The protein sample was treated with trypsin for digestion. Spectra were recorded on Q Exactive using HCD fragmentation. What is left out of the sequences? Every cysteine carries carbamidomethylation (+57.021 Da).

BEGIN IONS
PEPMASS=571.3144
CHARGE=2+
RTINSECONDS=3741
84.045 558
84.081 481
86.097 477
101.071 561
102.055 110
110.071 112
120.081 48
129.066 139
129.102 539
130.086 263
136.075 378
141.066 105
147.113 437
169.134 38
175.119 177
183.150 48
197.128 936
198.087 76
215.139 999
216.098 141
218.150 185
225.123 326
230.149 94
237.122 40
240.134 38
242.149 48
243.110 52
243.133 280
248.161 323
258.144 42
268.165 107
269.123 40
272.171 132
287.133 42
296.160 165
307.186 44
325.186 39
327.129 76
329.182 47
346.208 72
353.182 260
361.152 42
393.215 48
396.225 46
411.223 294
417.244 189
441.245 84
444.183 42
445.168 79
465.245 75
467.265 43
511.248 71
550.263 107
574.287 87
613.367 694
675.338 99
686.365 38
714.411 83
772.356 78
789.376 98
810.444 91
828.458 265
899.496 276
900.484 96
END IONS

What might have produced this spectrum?
ELAGGTPVAQAK
Confidence: almost certain

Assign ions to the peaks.
| m/z | ion |
|---|---|
| 215.139 | a2+ |
| 197.128 | internal-PV |
| 613.367 | y6+ |
| 101.071 | imm Q |
| 84.045 | imm E-H2O |
| 129.102 | y1-H2O+ |
| 84.081 | imm K-NH3 |
| 86.097 | imm L/I |
| 147.113 | y1+ |
| 225.123 | b2-H2O+ |
| 243.133 | b2+ |
| 899.496 | y10+ |
| 828.458 | y9+ |
| 130.086 | y1-NH3+ |
| 353.182 | b4-H2O+ |
| 417.244 | y4+ |
| 218.150 | y2+ |
| 296.160 | b3-H2O+ |
| 216.098 | internal-GGT |
| 129.066 | internal-AG |
| 102.055 | a1+ |
| 268.165 | internal-PVA |
| 810.444 | y9-H2O+ |
| 441.245 | y10-H2O++ |
| 714.411 | y7+ |
| 198.087 | internal-GGT-H2O |
| 346.208 | y3+ |
| 511.248 | b6-H2O+ |
| 242.149 | internal-LAG |
| 329.182 | y3-NH3+ |
| 396.225 | internal-PVAQ |
| 307.186 | y6++ |
| 287.133 | internal-AGGT |
| 169.134 | internal-PV-CO |

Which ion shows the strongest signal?
It is a2+ at m/z 215.139: the first 2 residues (EL), charge 1+, minus CO.

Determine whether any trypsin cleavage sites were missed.
The peptide contains none.

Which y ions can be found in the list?
y1, y2, y3, y4, y6, y7, y9 and y10.